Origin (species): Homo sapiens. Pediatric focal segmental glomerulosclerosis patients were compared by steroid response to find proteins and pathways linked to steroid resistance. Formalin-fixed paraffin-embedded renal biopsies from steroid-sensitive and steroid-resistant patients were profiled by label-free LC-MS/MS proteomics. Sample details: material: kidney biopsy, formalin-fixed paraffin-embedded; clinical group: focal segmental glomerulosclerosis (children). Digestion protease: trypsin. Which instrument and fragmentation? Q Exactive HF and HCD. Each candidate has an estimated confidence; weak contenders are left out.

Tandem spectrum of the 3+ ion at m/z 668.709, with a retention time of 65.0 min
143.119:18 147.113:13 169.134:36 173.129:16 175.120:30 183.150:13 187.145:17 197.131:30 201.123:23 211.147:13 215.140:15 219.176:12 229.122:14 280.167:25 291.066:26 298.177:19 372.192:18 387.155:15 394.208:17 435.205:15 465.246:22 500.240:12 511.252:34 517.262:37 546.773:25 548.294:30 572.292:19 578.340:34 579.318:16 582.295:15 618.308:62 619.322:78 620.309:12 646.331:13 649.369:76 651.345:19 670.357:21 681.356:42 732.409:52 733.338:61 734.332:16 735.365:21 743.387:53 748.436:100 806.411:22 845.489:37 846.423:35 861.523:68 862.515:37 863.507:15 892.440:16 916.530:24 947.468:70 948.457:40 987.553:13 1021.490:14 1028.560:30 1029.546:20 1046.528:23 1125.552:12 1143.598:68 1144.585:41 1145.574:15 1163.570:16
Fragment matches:
- y1 +R, 175.120
- y4 +PMN, 517.262
- y5 +T, 618.308
- y6 +D, 733.338
- y7 +L, 846.423
- y8 +T, 947.468
- y9 +V, 1046.528
- y10 +P, 1143.598
- y10^2+, 572.292
- b5, 394.208
- b6 +A, 465.246
- b7 +I, 578.340
- b8 +A, 649.369
- b9 +V, 748.436
- b10 +L, 861.523
- y10-H2O, 1125.552
- internal-PVT-H2O, 280.167
- internal-PVT, 298.177
What it could be:
- PPGAAAIAVLPVTLDTPMNR | 0.99
Matched intensity: 42%
Cleavages seen: 13 of 19
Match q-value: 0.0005
Protein: Dihydropteridine reductase (QDPR, P09417)
Location: 172-191
Species: Homo sapiens
Measured neutral mass: 2003.105 Da
Peptide ends: one end was not made by the enzyme
Order taken from the database: P1-A5, P17-N19